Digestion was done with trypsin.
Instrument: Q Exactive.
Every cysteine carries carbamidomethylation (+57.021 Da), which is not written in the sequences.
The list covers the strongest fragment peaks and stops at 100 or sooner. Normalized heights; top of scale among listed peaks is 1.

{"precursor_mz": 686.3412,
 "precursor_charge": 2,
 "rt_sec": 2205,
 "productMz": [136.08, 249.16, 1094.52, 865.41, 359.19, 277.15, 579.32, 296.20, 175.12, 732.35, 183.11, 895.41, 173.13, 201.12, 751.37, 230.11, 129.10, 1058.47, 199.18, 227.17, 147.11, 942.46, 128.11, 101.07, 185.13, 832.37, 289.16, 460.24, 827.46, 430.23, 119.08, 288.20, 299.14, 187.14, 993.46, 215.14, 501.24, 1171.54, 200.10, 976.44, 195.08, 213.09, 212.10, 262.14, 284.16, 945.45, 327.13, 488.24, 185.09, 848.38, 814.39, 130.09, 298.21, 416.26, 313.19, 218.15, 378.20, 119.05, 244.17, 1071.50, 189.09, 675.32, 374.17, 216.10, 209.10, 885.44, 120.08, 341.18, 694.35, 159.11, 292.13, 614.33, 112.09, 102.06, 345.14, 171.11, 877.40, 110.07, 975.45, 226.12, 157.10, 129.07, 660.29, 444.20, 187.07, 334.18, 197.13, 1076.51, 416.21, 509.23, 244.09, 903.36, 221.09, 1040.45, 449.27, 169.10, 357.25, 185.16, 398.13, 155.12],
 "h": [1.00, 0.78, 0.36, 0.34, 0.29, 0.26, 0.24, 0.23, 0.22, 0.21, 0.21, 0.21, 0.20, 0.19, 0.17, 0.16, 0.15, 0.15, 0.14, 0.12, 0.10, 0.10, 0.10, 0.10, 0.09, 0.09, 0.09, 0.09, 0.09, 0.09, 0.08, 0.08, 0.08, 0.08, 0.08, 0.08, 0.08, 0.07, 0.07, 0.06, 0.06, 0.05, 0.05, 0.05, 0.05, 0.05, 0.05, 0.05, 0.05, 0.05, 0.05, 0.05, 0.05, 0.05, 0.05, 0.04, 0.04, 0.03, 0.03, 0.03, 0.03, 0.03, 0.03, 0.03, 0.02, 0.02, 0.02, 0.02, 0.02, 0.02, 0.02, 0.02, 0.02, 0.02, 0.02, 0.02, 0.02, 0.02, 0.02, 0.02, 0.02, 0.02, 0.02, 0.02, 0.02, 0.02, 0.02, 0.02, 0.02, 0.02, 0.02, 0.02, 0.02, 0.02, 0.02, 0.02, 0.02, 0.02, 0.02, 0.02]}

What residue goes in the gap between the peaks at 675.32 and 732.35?
The step is 57.03; glycine (G) has residue mass 57.02 and matches it.

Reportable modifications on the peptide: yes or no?
Modifications to report: none.

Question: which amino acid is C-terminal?
That is lysine (K).

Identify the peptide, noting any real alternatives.
VTLYYGSQTPDK
Assignment confidence: near certain

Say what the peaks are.
imm(Q) at 101.07; y1-H2O at 129.10; y1-NH3 at 130.09; imm(Y) at 136.08; y1 at 147.11; a2 at 173.13; b2-H2O at 183.11; b2 at 201.12; y2 at 262.14; b3-H2O at 296.20; y3-H2O at 341.18; y3 at 359.19; internal-GSQT at 374.17; y4 at 460.24; y6 at 675.32; y7 at 732.35; y8-H2O at 877.40; y8 at 895.41; y9-H2O at 1040.45; y9 at 1058.47; y10 at 1171.54

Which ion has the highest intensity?
That's imm(Y) at m/z 136.08, in other words the immonium ion of tyrosine.